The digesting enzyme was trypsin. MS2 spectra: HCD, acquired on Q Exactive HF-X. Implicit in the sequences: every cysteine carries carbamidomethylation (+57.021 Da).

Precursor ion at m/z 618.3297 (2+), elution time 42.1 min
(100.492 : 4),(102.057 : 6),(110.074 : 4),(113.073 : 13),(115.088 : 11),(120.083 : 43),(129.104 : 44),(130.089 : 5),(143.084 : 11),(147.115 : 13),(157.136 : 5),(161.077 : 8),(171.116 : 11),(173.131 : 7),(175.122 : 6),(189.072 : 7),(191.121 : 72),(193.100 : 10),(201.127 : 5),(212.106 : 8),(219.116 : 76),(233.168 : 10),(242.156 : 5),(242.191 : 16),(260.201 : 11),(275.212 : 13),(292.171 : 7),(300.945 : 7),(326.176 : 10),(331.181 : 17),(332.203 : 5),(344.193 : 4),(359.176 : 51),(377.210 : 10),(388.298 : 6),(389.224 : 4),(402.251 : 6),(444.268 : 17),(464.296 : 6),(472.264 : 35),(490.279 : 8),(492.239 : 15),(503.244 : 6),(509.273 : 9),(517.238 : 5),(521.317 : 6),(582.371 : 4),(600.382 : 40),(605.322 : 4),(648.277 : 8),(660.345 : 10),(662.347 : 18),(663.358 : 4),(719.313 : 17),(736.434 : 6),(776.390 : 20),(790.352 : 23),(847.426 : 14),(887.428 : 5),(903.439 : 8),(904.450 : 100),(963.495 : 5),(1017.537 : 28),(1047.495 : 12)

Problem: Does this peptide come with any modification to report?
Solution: No, nothing to report.

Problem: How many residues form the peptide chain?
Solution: The peptide is 12 residues long.

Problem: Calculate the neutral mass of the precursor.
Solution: 1234.645 Da, i.e. (m/z − 1.00728) × 2.

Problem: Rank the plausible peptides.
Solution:
1. AFIGANGIDTEK	0.99

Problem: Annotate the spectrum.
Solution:
  102.057 imm(E)
  120.083 imm(F)
  129.104 y1-H2O
  130.089 y1-NH3
  147.115 y1
  171.116 int IG
  191.121 a2
  219.116 b2
  242.156 int IGA
  332.203 b3
  377.210 y3
  389.224 b4
  492.239 y4
  509.273 y10 2+
  605.322 y5
  662.347 y6
  776.390 y7
  847.426 y8
  887.428 y9-NH3
  904.450 y9
  1017.537 y10

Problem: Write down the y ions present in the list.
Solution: y1, y3, y4, y5, y6, y7, y8, y9 and y10.

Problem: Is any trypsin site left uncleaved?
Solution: None.